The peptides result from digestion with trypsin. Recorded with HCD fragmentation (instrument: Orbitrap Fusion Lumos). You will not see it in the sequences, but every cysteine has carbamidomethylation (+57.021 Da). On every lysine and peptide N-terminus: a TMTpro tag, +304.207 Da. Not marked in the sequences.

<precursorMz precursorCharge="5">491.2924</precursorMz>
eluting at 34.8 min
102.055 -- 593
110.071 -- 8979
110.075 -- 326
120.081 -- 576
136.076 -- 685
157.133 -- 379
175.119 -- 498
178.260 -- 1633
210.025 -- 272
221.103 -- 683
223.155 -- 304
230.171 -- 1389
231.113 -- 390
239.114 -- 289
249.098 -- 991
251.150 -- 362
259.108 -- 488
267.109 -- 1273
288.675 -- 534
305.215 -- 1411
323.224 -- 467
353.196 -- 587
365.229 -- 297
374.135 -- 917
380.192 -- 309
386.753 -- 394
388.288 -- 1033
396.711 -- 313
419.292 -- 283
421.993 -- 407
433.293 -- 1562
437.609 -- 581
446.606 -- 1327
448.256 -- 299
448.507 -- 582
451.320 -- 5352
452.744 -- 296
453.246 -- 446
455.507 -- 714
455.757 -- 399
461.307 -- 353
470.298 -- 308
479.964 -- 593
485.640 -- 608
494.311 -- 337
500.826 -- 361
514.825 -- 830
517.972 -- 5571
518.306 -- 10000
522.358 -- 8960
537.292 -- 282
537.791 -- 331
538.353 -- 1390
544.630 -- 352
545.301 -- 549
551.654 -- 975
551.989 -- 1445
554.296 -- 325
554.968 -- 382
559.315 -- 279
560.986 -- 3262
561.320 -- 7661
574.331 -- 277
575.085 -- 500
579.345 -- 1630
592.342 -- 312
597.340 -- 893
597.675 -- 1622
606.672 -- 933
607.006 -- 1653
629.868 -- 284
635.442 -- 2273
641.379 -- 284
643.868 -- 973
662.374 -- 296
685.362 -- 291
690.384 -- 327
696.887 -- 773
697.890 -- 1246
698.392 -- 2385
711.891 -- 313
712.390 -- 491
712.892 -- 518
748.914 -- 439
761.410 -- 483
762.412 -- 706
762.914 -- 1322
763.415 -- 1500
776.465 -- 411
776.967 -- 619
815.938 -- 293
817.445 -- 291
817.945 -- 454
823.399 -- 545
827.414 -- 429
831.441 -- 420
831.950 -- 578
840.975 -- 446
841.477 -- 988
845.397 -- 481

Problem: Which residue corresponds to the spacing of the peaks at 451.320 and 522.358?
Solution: That is a gap of 71.038, so it matches alanine (A) (residue mass 71.037).

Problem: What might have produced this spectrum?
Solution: RDESLKVDEHLAK
Estimated probability: 99%

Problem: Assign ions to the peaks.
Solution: [(451.32, "y1 +K"), (522.36, "y2 +A"), (635.44, "y3 +L"), (386.75, "y4^2 +H"), (288.68, "b2^2 +RD"), (353.20, "b3^2 +E"), (396.71, "b4^2 +S"), (446.61, "b6^3 +LK"), (517.97, "b8^3 +VD"), (840.98, "b9^2 +E"), (560.99, "b9^3"), (606.67, "b10^3 +H"), (559.32, "b2-NH3"), (380.19, "EHL internal"), (102.06, "Imm-E"), (110.07, "Imm-H"), (305.22, "intact tag"), (518.31, "b8^3 13C"), (607.01, "b10^3 13C")]